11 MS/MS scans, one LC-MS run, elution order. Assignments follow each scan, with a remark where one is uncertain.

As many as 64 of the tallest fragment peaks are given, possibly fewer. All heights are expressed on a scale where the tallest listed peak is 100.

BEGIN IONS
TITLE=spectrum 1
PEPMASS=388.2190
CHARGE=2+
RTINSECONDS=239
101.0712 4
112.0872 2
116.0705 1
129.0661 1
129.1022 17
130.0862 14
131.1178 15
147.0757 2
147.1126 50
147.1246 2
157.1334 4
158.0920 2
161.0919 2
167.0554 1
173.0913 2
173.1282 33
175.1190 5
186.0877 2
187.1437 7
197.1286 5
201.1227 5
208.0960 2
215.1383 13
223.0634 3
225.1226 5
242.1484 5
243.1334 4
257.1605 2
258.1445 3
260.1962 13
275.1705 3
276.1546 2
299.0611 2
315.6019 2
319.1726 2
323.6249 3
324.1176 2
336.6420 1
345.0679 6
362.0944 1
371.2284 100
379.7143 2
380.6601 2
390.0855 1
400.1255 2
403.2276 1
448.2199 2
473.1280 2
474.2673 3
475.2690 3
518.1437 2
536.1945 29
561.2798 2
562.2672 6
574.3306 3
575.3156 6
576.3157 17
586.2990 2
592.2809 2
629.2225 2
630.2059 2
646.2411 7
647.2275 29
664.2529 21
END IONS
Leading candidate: SLTAQQK 0.80
Peaks accounted for:
* 101.0712 = Imm-Q
* 129.1022 = y1-H2O
* 130.0862 = y1-NH3
* 147.1126 = y1
* 173.1282 = a2
* 201.1227 = b2
* 257.1605 = y2-H2O
* 258.1445 = y2-NH3
* 275.1705 = y2
* 403.2276 = y3
* 474.2673 = y4
* 575.3156 = y5

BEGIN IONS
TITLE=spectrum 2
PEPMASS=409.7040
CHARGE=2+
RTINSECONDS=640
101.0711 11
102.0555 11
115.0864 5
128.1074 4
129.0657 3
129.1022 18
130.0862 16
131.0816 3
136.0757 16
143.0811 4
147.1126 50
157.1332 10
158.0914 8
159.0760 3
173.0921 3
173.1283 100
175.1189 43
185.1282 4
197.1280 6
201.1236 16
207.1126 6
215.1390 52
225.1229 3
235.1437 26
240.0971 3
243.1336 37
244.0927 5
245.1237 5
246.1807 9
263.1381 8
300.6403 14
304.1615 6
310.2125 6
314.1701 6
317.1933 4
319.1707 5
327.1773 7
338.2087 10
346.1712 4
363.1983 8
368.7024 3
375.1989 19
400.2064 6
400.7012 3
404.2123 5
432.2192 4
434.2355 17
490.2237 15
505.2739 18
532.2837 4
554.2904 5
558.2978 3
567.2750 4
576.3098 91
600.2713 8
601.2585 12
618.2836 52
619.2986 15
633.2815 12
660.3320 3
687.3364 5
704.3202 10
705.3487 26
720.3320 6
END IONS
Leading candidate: SIQDAER 0.85
Chemical formula: C32H55N11O14
Monoisotopic mass: 817.3930 Da
Precursor error: +0.6 ppm
Explained intensity: 35%
Residues the ladder does not order: S1-I2
Peaks accounted for:
* 101.0711 = Imm-Q
* 102.0555 = Imm-E
* 158.0914 = y1-NH3
* 173.1283 = a2
* 175.1189 = y1
* 201.1236 = b2
* 300.6403 = y5-H2O++
* 304.1615 = y2
* 375.1989 = y3
* 400.7012 = p-H2O++
* 490.2237 = y4
* 600.2713 = y5-H2O
* 601.2585 = y5-NH3
* 618.2836 = y5

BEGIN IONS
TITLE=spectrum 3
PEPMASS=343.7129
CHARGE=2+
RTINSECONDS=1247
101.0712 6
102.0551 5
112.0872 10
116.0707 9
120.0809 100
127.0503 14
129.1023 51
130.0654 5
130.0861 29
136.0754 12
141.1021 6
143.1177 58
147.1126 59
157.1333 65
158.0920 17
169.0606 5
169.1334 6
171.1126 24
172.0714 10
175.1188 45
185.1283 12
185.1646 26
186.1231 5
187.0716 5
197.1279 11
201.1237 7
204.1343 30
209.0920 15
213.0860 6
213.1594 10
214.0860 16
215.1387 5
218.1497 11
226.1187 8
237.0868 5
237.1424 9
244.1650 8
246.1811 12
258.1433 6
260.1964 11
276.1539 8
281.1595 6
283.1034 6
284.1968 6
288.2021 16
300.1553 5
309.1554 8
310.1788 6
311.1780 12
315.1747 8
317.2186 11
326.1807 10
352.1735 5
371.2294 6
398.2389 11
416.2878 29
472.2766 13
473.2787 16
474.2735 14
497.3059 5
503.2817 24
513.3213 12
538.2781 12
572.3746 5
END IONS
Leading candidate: NGVGLVK 0.85
Chemical formula: C30H55N9O9
Monoisotopic mass: 685.4123 Da
Precursor error: -1.5 ppm
Explained intensity: 19%
Residues the ladder does not order: G4-L5
Peaks accounted for:
* 129.1023 = y1-H2O
* 130.0861 = y1-NH3
* 147.1126 = y1
* 172.0714 = b2
* 246.1811 = y2
* 416.2878 = y4
* 572.3746 = y6

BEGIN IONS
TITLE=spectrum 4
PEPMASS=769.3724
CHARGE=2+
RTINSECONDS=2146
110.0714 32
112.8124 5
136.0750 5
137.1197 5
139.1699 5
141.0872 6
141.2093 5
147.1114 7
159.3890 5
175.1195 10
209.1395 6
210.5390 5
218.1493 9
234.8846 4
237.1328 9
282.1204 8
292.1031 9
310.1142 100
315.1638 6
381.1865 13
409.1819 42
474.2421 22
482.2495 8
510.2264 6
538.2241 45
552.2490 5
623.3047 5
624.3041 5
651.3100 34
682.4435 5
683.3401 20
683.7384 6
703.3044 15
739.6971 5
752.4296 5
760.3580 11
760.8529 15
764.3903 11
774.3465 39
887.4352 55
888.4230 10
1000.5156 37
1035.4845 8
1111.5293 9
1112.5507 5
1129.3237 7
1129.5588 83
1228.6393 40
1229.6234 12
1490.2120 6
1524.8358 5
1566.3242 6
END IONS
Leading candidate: unassigned

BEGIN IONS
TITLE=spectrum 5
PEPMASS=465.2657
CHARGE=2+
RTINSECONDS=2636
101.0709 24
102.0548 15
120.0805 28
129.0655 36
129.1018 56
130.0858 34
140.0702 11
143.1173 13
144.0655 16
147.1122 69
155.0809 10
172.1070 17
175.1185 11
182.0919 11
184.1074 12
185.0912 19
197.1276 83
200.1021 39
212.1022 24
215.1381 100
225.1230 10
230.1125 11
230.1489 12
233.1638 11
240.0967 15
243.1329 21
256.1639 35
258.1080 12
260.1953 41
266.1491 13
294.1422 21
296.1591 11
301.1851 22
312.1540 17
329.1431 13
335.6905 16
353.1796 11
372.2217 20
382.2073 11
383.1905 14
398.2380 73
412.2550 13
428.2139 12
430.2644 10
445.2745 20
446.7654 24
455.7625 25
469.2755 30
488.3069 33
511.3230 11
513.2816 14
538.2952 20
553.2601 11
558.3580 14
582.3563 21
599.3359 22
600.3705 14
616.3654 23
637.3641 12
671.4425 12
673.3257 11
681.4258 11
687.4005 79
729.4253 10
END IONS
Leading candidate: EIAQEVLK 0.75 / ELAQEVLK 0.10
Peaks accounted for, taking the likeliest candidate:
* 101.0709 = Imm-Q
* 102.0548 = a1
* 129.1018 = y1-H2O
* 130.0858 = y1-NH3
* 147.1122 = y1
* 215.1381 = a2
* 225.1230 = b2-H2O
* 243.1329 = b2
* 260.1953 = y2
* 296.1591 = b3-H2O
* 329.1431 = internal AQE
* 335.6905 = y6-NH3++
* 428.2139 = internal AQEV
* 488.3069 = y4
* 553.2601 = b5-H2O
* 599.3359 = y5-NH3
* 616.3654 = y5
* 687.4005 = y6

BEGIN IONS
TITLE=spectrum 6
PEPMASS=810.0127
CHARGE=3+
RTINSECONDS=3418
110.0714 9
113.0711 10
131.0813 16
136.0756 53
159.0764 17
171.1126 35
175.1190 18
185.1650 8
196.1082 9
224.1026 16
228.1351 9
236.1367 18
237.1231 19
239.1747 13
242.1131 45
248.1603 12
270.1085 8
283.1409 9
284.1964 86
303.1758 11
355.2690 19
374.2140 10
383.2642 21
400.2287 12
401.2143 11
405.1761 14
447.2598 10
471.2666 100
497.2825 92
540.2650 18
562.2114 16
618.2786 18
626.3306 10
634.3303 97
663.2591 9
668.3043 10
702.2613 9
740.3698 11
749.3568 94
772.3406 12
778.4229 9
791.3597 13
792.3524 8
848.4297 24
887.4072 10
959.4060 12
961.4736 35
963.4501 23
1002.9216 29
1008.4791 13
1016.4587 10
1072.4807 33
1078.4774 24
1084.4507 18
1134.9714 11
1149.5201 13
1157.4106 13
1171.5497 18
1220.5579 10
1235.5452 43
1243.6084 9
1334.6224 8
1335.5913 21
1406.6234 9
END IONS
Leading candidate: no reliable match
Seems to contain ions of: VALVYGQM[Oxidation]NEPPGAR/2 at m/z 809.40, with b2 171.1126, y1 175.1190, b3 284.1964, y3 303.1758, b4 383.2642, y4 400.2287, y5 497.2825, y7 740.3698, y8 887.4072, y10 1072.4807, y11 1235.5452, y12 1334.6224

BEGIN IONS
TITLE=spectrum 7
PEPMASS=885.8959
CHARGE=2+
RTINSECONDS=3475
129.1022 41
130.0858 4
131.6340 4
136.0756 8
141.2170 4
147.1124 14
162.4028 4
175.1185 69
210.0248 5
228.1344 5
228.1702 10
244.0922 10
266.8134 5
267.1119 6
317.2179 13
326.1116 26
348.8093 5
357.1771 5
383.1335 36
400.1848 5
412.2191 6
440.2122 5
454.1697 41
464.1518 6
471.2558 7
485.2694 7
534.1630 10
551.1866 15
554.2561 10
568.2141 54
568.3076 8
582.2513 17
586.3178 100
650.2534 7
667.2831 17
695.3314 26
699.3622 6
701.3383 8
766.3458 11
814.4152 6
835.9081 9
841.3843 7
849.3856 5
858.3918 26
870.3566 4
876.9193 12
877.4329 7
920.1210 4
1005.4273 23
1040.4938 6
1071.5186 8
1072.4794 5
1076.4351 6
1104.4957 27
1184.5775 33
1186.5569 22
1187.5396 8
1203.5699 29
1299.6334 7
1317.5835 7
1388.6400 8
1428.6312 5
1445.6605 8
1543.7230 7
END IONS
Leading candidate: unidentified

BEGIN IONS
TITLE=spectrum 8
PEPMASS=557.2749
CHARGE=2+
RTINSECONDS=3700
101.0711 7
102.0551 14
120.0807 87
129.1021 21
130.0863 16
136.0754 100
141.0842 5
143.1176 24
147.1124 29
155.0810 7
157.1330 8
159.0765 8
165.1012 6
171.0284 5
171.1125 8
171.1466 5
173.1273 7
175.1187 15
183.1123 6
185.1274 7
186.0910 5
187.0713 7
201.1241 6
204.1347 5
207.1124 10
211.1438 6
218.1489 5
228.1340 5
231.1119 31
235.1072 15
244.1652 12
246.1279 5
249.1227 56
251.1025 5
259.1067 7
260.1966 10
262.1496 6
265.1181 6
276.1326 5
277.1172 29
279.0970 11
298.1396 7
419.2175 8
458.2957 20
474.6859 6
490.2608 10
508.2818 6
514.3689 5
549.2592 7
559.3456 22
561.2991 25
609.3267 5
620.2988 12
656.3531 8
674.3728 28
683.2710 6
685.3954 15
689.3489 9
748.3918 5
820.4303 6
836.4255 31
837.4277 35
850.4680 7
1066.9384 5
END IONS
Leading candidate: EFYDTPTLK 0.90
Chemical formula: C52H76N10O17
Monoisotopic mass: 1112.5390 Da
Precursor error: -3.4 ppm
Explained intensity: 55%
Residues the ladder does not order: E1-F2, P6-T7
Peaks accounted for:
* 102.0551 = a1
* 120.0807 = Imm-F
* 129.1021 = y1-H2O
* 130.0863 = y1-NH3
* 136.0754 = Imm-Y
* 147.1124 = y1
* 249.1227 = a2
* 251.1025 = internal YD-CO
* 259.1067 = b2-H2O
* 260.1966 = y2
* 277.1172 = b2
* 279.0970 = internal YD
* 419.2175 = y7++
* 458.2957 = y4
* 559.3456 = y5
* 656.3531 = y6-H2O
* 674.3728 = y6
* 837.4277 = y7

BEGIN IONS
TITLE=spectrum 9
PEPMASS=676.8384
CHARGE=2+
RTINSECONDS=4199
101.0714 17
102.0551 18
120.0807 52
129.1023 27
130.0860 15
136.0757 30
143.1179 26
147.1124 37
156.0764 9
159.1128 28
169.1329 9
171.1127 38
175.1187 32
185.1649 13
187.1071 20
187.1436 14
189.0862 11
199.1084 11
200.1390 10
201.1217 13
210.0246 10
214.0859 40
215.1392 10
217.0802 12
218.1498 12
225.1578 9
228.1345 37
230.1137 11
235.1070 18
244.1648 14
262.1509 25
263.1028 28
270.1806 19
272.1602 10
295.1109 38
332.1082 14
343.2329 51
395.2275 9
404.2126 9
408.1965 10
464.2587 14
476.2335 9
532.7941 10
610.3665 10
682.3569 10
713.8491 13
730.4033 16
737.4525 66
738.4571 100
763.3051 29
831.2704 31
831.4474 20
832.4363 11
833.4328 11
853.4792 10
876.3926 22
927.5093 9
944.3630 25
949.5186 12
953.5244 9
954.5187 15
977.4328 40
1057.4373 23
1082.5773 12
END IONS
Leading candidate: none found

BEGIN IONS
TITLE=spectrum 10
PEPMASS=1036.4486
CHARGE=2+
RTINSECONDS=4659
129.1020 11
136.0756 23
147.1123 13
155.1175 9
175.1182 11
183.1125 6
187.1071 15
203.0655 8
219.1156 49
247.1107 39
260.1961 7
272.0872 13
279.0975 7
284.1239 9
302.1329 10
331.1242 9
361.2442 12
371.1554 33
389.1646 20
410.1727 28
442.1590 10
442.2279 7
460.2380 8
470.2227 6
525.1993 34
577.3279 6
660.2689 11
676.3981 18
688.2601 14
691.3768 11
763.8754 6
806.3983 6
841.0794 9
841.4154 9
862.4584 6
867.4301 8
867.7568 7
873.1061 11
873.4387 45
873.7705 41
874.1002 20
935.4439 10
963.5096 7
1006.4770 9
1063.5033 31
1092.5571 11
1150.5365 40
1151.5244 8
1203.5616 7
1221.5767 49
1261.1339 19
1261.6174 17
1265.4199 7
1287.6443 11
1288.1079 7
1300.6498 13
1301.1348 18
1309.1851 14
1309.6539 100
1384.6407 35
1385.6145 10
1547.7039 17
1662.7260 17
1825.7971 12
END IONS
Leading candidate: none found

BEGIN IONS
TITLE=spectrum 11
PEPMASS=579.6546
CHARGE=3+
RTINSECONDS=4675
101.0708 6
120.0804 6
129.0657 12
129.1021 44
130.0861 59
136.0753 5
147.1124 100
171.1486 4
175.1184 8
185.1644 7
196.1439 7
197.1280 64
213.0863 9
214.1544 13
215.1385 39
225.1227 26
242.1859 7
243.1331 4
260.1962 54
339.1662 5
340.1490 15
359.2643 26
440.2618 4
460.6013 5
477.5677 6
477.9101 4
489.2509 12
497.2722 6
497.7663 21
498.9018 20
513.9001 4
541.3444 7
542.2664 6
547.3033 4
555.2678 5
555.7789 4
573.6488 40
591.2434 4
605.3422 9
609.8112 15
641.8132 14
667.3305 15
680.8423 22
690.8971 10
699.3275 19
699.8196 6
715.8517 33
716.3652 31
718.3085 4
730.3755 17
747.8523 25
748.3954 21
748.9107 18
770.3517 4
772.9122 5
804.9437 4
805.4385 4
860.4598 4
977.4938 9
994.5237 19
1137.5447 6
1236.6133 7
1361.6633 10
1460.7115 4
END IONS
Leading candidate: no confident match

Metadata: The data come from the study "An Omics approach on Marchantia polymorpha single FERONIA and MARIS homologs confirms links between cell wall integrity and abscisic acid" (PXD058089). This one is from Marchantia polymorpha. The sample: run type: fraction series; material: thallus with rhizoids; pooled conditions: Tak-1, Tak-2, Mpfer-1, Mpmri-1; extract: strong cation exchange fractionation; fraction: SCX fraction 5. Proteolysis was carried out with trypsin. How were the spectra acquired? On Q Exactive Plus, using HCD.